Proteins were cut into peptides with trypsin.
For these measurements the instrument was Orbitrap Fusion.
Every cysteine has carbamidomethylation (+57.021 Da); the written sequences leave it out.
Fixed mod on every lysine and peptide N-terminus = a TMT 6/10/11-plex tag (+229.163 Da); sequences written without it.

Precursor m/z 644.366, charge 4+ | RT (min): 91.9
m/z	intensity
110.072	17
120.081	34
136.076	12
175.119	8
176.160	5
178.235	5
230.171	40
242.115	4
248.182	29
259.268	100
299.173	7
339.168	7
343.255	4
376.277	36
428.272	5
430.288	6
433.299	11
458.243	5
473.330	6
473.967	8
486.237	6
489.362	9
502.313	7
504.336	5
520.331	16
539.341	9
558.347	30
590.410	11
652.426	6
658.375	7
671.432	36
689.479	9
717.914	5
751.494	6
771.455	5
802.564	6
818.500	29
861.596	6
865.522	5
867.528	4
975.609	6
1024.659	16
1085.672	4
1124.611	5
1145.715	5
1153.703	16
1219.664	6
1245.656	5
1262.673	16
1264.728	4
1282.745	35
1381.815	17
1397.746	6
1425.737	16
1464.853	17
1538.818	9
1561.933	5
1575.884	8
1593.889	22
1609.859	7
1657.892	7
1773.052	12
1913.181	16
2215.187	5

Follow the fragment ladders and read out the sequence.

For precursor m/z 644.366 and charge 4+: neutral mass 2573.435 Da.

y-ion ladder, read starting at the C-terminus, from H2O plus a proton (19.018):
y1 376.277: +357.259 = K(+229.16)
y2 504.336: +128.059 = Q
y3 861.596: +357.260 = K(+229.16)
y4 1024.659: +163.063 = Y
y5 1153.703: +129.044 = E
y6 1282.745: +129.042 = E
y7 1381.815: +99.070 = V
y9 1657.892: +276.077 = tentatively E + M(+15.99), order unknown
From the last y ion up to MH+: 916.55 = a gap, not read here

For the b series, read from the N-terminus and start from a proton (1.007):
b2 430.288: +429.281 = tentatively L/I + S, or T + V, after taking off the terminal +229.16, order unknown
b3 558.347: +128.059 = Q
b4 671.432: +113.085 = L/I
b5 818.500: +147.068 = F

Given the precursor mass, the b ion at 818.500 and the y ion at 1657.892 break bonds that are 99.06 apart: V

Sequence with mass gaps: {429.281}QLFV{276.077}VEEYKQK. Mass does not tell L from I, so L stands for either.

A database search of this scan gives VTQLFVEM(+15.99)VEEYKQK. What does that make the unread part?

- (+229.16)-VT: calculated 429.279, observed 429.281
- EM(+15.99): calculated 276.078, observed 276.077
Its calculated mass is 2573.438 Da, and the precursor gives 2573.435.

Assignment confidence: 99%
Peak annotations:
  376.277 y1 +K
  504.336 y2 +Q
  861.596 y3 +K
  1024.659 y4 +Y
  1153.703 y5 +E
  1282.745 y6 +E
  1381.815 y7 +V
  1657.892 y9 +EM(+15.99)
  430.288 b2 +VT
  558.347 b3 +Q
  671.432 b4 +L
  818.500 b5 +F
  1264.728 y6-H2O
  1464.853 y8-CH4SO
  1593.889 y9-CH4SO
  120.081 immonium F
  136.076 immonium Y
  230.171 tag ion